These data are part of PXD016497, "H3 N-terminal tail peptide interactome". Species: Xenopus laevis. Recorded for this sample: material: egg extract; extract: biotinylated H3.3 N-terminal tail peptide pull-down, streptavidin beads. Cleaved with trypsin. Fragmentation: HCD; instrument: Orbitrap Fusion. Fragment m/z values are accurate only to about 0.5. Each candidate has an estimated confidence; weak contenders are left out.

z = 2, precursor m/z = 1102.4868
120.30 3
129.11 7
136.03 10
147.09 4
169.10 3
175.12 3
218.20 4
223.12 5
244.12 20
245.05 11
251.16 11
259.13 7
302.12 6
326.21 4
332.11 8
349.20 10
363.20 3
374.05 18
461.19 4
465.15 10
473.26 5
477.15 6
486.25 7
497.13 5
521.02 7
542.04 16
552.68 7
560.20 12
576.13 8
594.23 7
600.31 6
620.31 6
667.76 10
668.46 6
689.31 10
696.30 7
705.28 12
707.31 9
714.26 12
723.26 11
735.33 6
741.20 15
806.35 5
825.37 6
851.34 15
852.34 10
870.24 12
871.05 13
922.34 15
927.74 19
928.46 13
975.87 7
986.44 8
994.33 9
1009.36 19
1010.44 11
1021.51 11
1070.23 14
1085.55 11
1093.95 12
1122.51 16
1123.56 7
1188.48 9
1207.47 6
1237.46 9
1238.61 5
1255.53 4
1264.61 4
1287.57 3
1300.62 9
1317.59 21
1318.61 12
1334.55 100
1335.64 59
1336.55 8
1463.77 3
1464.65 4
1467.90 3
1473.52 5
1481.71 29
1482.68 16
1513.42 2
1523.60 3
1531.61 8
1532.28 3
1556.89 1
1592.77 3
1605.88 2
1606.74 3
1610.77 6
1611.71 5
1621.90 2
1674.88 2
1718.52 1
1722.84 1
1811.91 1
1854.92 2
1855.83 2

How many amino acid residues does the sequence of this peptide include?
Its length is 19 residues.

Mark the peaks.
147.09  y1 +K
218.20  y2 +A
349.20  y3 +M
486.25  y4 +H
600.31  y5 +N
714.26  y6 +N
851.34  y7 +H
922.34  y8 +A
1009.36  y9 +S
1122.51  y10 +L
1237.46  y11 +D
1334.55  y12 +P
667.76  y12^2
1481.71  y13 +F
741.20  y13^2
1610.77  y14 +E
251.16  b2 +YS
465.15  b4 +VD
594.23  b5 +E
723.26  b6 +E
870.24  b7 +F
129.11  y1-H2O
696.30  y6-H2O
552.68  y10-H2O^2
1317.59  y12-NH3
1463.77  y13-H2O
1464.65  y13-NH3
1592.77  y14-H2O
576.13  b5-H2O
705.28  b6-H2O
1264.61  b11-H2O
1473.52  b13-NH3
223.12  a2
1010.44  y9 iso1
1123.56  y10 iso1
1238.61  y11 iso1
1318.61  y12-NH3 iso1
1335.64  y12 iso1
1482.68  y13 iso1
1611.71  y14 iso1

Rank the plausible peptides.
YSVDEEFPDLSAHNNHMAK - secure

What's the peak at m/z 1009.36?
m/z 1009.36 is labelled y9, which refers to the last 9 residues (SAHNNHMAK), charge 1+.

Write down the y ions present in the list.
y1, y2, y3, y4, y5, y6, y7, y8, y9, y10, y11, y12, y13 and y14.

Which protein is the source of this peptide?
creatine kinase (ckb.L, A0A974C888), residues 14 to 32 (other genes whose proteins hold it: 1).